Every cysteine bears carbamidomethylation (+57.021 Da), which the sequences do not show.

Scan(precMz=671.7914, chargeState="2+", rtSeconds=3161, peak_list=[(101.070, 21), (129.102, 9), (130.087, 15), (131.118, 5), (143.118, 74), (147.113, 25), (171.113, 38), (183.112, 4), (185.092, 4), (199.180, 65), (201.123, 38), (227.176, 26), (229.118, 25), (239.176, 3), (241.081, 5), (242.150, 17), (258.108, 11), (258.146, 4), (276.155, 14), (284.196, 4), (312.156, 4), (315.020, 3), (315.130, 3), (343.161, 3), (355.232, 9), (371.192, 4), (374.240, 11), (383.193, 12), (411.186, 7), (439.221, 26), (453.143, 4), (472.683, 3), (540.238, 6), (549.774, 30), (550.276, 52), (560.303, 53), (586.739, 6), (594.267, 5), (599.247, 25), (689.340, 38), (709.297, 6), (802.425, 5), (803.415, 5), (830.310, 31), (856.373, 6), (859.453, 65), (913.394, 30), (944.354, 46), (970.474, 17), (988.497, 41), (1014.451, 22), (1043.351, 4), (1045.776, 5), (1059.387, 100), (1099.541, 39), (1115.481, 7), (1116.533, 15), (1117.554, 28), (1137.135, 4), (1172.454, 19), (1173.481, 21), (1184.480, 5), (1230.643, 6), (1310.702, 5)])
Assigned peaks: 147.113 is y1 +K; 276.155 is y2 +E; 439.221 is y3 +Y; 599.247 is y4 +C; 830.310 is y6 +CA; 944.354 is y7 +N; 472.683 is y7^2; 1059.387 is y8 +D; 586.739 is y9^2 +L; 171.113 is b2 +GL; 284.196 is b3 +L; 129.102 is y1-H2O; 130.087 is y1-NH3; 258.146 is y2-H2O; 143.118 is a2; 343.161 is internal LDN; 453.143 is internal CYE
Candidate: GLLDNCACYEK [99%]
Modified residues: only the fixed ones | Molecular formula: C55H87N15O20S2 | Error: -0.8 ppm | Explained intensity: 35%
Looks chimeric with: ILQEGLEGENLK, charge 2, m/z 671.87; its peaks: 227.176 is b2; 355.232 is b3; 374.240 is y3; 560.303 is y5; 802.425 is y7; 859.453 is y8; 988.497 is y9

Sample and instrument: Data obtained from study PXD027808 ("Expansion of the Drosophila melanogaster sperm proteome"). Sampled organism(s): Drosophila melanogaster. The sample: strain: w1118; material: sperm from seminal vesicles; time: 7 days old; medium: cornmeal medium. Digestion enzyme: trypsin. Spectra from Q Exactive.